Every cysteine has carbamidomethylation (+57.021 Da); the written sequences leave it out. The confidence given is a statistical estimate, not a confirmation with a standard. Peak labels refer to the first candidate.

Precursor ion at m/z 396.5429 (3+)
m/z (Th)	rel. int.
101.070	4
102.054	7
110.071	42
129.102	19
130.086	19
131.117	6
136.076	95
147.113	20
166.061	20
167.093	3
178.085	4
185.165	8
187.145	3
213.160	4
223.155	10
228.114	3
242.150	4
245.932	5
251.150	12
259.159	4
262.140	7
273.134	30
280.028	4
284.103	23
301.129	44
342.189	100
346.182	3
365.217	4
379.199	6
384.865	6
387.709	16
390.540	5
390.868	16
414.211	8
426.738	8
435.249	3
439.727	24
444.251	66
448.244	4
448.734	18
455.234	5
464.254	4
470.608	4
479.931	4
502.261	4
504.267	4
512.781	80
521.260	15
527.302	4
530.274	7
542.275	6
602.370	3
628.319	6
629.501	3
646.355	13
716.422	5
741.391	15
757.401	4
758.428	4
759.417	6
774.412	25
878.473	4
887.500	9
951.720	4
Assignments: {"147.11": "y1", "262.14": "y2", "259.16": "y4++", "646.36": "y5", "774.41": "y6", "387.71": "y6++", "887.50": "y7", "444.25": "y7++", "512.78": "y8++", "342.19": "y8+++", "301.13": "b2", "414.21": "b3", "542.28": "b4", "521.26": "b8++", "129.10": "y1-H2O", "130.09": "y1-NH3", "379.20": "y6-NH3++", "435.25": "y7-H2O++", "504.27": "y8-NH3++", "455.23": "b7-NH3++", "273.13": "a2", "390.54": "p-H2O+++", "390.87": "p-NH3+++", "223.16": "int HL-CO", "242.15": "int LQ", "251.15": "int HL", "101.07": "imm(Q)", "102.05": "imm(E)", "110.07": "imm(H)", "136.08": "imm(Y)"}
Top hit: YHLQERVDK
Reliability: firm
Theoretical neutral mass: 1186.6095 Da; Precursor mass error: -2.2 ppm; Taxon: Homo sapiens; Observed mass: 1186.607 Da

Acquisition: The sample under study is from Homo sapiens. Proteins were cut into peptides with trypsin. The fragmentation method was HCD.